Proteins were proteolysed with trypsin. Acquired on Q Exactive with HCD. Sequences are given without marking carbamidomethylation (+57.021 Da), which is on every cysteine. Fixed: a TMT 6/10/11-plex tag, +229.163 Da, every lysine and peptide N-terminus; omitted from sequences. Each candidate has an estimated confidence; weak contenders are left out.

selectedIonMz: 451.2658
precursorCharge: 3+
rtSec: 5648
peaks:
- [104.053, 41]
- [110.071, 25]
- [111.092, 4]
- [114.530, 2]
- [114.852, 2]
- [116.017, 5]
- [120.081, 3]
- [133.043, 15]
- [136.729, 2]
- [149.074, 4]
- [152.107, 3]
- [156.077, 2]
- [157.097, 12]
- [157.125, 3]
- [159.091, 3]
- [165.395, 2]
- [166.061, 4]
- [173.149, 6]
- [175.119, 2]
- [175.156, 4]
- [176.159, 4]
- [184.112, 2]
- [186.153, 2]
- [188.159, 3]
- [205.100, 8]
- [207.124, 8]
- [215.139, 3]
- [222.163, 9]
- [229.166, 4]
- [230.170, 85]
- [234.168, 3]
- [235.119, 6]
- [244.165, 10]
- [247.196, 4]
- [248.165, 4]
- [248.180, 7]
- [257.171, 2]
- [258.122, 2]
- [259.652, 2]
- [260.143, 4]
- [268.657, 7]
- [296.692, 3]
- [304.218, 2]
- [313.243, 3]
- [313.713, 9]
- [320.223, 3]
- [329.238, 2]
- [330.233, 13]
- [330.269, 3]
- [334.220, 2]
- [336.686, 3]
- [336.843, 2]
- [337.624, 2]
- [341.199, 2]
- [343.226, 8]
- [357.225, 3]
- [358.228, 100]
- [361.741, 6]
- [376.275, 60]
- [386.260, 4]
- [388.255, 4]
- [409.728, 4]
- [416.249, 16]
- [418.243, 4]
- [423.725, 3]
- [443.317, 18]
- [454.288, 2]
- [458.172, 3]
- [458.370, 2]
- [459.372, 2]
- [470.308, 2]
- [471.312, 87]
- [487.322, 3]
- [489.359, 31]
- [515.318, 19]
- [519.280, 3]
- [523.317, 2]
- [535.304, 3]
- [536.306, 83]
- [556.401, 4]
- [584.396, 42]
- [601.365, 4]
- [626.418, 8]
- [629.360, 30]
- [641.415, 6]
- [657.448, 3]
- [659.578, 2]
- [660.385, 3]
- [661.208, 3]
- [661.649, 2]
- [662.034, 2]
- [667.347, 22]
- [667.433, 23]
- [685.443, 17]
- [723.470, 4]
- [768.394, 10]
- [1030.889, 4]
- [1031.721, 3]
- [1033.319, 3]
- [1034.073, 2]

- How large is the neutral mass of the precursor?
  The expression (m/z − 1.00728) × 3 evaluates to 1350.776 Da.

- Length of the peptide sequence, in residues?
  It contains 7 residues.

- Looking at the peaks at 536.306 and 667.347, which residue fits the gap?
  The residue matching the gap of 131.041 is methionine (M), residue mass 131.040.

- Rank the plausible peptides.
  QILTMCK
Conf.: confident
Other candidates: none

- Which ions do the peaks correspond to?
  - b1, 358.228
- b2, 471.312
- cleaved tag, 230.170
- y2, 536.306
- y1, 376.275
- b3, 584.396
- immonium M, 104.053
- b4-H2O, 667.433
- y3, 667.347
- a2, 443.317
- b4, 685.443
- immonium C(cam), 133.043
- a1, 330.233
- y4, 768.394
- y2(2+), 268.657
- a3, 556.401
- y2-NH3(2+), 260.143
- y2-NH3, 519.280
- internal LT, 215.139
- a4, 657.448
- b2-NH3, 454.288

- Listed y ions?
  y1, y2, y3 and y4.

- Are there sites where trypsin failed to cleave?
  Count: 0.

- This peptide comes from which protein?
  Ankycorbin (Rai14, Q9EP71), residues 967 to 973.

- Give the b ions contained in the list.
  b1, b2, b3 and b4.